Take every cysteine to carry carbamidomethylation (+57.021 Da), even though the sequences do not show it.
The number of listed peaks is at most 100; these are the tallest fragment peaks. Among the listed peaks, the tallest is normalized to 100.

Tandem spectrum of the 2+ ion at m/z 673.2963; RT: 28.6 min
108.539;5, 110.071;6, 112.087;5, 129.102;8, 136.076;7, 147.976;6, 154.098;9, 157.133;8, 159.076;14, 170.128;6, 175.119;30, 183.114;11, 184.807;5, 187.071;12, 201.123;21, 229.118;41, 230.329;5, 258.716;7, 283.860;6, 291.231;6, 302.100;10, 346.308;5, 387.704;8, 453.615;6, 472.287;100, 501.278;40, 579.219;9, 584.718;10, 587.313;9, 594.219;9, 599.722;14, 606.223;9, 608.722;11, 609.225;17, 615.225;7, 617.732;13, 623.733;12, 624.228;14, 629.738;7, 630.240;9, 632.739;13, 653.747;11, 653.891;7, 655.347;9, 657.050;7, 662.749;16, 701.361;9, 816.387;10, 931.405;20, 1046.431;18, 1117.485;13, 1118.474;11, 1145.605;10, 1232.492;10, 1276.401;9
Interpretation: LDADDDNDPTVR, 0.99
Modified residues: none | Precursor mass error: -1.0 ppm | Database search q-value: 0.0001 | Neutral mass: 1344.578 Da | Order not shown by the fragments: P9-V11
Fragment matches: {"imm(R-NH3)": 112.087, "y1": 175.119, "a2": 201.123, "b2": 229.118, "int DAD": 302.100, "y4": 472.287, "y5": 587.313, "y6": 701.361, "y7": 816.387, "y8": 931.405, "y9": 1046.431, "y10": 1117.485, "y11": 1232.492}

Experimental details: The digest was prepared with trypsin. These are HCD spectra acquired on Q Exactive.